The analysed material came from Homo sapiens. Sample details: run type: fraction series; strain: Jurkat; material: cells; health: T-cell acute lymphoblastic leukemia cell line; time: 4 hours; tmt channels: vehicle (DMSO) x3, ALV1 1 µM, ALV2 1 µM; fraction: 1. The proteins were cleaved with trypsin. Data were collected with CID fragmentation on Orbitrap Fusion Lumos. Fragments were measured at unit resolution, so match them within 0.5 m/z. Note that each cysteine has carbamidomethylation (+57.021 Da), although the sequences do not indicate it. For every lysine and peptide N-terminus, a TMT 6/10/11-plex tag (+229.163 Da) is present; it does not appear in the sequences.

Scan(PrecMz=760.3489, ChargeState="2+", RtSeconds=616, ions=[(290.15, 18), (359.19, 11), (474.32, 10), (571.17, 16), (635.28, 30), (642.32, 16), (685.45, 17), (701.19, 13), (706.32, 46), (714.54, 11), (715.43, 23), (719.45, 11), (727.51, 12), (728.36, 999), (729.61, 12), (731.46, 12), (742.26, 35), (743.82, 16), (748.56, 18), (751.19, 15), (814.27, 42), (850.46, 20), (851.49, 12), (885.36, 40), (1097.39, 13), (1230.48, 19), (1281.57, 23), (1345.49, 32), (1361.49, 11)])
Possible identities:
1. EM[Oxidation]EAPGGPSEDR (confidence 90%)
Monoisotopic mass: 1518.6823 Da; Bonds covered: 5 of 11; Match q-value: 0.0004; Protein's organism: Homo sapiens; Precursor neutral mass: 1518.683 Da
Fragment matches:
m/z 290.15: y2
m/z 359.19: b1
m/z 635.28: b3
m/z 706.32: b4
m/z 814.27: y8
m/z 885.36: y9
m/z 1230.48: b10
m/z 1345.49: b11